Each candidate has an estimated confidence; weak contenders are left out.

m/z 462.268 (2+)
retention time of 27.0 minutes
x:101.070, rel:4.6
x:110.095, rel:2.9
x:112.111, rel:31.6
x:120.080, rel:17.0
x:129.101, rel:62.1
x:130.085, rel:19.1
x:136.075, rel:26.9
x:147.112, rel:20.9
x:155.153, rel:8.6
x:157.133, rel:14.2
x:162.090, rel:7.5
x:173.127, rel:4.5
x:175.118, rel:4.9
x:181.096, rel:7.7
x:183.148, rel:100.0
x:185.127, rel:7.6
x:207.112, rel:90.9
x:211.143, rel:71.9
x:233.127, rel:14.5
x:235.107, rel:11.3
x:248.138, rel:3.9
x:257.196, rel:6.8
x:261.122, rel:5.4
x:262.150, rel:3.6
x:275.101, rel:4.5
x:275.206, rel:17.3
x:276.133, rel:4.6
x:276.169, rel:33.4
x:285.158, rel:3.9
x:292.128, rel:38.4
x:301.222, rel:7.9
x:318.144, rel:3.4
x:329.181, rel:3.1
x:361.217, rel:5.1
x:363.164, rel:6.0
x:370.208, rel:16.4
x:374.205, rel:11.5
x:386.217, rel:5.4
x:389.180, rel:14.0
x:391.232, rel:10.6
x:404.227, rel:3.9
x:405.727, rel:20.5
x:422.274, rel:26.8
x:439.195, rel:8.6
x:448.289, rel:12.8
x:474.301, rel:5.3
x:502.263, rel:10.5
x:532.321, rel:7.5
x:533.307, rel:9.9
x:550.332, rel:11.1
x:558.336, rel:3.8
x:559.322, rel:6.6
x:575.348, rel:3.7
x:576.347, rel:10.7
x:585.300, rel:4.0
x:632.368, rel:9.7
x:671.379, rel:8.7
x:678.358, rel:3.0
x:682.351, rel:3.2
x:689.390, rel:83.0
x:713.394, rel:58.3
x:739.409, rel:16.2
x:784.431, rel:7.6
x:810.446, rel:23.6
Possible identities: unassigned
Neutral mass: 922.521 Da

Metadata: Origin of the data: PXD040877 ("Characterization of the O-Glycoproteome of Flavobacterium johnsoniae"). The biological material was derived from Flavobacterium johnsoniae UW101. Sample conditions: strain: UW101; material: soluble fraction; extract: SDS-PAGE gel bands, trypsin digest. Peptides were generated by digestion with trypsin. The instrument used was Orbitrap Fusion Lumos.